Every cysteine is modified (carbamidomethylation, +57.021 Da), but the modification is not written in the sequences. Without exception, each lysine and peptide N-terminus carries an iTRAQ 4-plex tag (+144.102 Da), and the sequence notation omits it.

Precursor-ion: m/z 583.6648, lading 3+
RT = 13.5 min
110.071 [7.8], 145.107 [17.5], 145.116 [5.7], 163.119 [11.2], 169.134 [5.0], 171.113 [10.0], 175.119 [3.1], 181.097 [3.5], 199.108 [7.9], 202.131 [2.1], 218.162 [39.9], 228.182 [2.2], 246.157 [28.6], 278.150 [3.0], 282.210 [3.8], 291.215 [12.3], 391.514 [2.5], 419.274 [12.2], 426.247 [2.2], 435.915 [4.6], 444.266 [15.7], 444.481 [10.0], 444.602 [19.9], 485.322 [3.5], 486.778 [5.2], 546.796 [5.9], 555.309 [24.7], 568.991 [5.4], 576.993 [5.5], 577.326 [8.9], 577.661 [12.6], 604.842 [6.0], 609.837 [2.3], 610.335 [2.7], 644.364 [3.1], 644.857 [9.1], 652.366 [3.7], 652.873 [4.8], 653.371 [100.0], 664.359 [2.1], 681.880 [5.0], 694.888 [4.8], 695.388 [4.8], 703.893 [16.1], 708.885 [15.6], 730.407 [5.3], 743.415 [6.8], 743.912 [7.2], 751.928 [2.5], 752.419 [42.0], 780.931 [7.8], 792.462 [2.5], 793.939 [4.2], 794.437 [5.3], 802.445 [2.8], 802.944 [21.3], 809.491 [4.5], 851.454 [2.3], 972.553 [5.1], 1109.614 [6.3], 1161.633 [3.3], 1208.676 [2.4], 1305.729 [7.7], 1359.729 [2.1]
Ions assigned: 291.215 (y1); 419.274 (y3); 809.491 (y6); 972.553 (y7); 486.778 (y7(2+)); 1109.614 (y8); 555.309 (y8(2+)); 1208.676 (y9); 604.842 (y9(2+)); 1305.729 (y10); 435.915 (y10(3+)); 703.893 (y11(2+)); 752.419 (y12(2+)); 246.157 (b1); 792.462 (y6-17); 546.796 (y8-17(2+)); 644.857 (y10-17(2+)); 694.888 (y11-18(2+)); 743.415 (y12-18(2+)); 743.912 (y12-17(2+)); 426.247 (b3-18); 218.162 (a1); 577.661 (precursor-18(3+)); 171.113 (internal PT-28); 181.097 (internal PT-18); 199.108 (internal PT); 110.071 (H immonium); 145.107 (whole tag); 695.388 (y11-18(2+) iso1)
Putative IDs:
1) TPTPVHYRPHGAK: almost certain
Molecular formula: C74[13C]6H125N23[15N]2O19
Monoisotopic mass: 1747.9726 Da
Cleavages seen: 9 of 12
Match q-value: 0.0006
Source protein: Large ribosomal subunit protein bL28m (MRPL28, Q13084)
Protein positions: 37-49
Protein's organism: Homo sapiens

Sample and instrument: The sample originates from Homo sapiens. iTRAQ 4-plex labelled peptides from HCT116 clones, SCX fractionation, reversed-phase LC-MS/MS on LTQ Orbitrap Velos with HCD (and CID) fragmentation. Sample details: strain: HCT116; material: cells; health: colorectal cancer; itraq mix: metastatic clone (116, 117) vs non-metastatic parent clone (114, 115). Protein cleavage by trypsin. Recorded on LTQ Orbitrap Velos.